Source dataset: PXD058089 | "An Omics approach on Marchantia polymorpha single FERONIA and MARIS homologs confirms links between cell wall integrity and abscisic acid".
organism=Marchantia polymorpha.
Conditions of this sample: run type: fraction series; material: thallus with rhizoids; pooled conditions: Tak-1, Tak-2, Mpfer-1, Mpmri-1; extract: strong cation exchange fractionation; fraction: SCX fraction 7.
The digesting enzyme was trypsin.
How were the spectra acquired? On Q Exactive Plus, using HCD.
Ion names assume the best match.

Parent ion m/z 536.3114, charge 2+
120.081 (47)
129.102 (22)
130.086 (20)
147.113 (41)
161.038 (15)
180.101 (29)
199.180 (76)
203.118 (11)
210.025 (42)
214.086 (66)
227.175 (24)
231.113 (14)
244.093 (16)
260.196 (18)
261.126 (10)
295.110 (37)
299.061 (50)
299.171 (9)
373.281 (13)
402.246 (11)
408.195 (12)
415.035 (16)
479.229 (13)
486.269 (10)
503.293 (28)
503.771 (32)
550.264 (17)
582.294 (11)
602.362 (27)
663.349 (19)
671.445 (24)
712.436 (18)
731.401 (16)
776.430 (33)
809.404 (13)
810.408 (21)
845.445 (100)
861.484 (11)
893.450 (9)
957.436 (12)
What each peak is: a2 199.180; b2 227.175; y4 402.246; y5-NH3 486.269; y5 503.293; y6 602.362; y7 731.401; y8 845.445
Call: LINEVTGGLR
Est. probability: 0.99
Mods: none
Molecular formula: C46H82N14O15
Calculated mass: 1070.6084 Da
Mass error: -0.2 ppm
Share of listed intensity explained: 29%
Cleavages seen: 5 of 9
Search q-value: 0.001
Observed mass: 1070.608 Da
Likely co-fragmented peptide: FM[Oxidation]LLAM[Oxidation]QGK, 2+, precursor 535.77. Ions: y1 147.113; b2 295.110; b3 408.195; y4 479.229; y5 550.264; y6 663.349; y7 776.430